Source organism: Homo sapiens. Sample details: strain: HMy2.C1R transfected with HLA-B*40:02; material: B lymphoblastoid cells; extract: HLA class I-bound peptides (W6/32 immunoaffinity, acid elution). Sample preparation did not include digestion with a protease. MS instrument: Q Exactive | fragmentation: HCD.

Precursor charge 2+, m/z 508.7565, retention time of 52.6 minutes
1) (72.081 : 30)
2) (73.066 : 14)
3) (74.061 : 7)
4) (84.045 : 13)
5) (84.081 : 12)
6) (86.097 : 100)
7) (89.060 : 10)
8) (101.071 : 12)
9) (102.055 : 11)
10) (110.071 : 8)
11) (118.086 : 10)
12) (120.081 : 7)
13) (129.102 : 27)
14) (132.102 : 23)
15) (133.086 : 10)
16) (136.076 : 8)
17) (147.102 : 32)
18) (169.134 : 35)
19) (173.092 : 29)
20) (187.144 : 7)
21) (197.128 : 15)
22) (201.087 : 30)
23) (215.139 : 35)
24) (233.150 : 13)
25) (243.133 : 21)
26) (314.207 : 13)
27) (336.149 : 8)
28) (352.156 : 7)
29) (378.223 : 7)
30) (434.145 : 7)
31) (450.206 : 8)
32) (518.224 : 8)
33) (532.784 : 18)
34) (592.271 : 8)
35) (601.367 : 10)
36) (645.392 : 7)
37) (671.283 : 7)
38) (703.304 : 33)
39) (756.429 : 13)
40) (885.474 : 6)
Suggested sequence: PEYQGQPVV
Probability correct: 90%
Formula: C46H69N11O15 | Backbone bonds with an ion: 3 of 8 | Organism: Homo sapiens
Labelled peaks: b6+ 703.304; immonium V 72.081; immonium E-H2O 84.045; y3+ 314.207; immonium Q 101.071; immonium E 102.055; y1+ 118.086; b4+ 518.224; immonium Y 136.076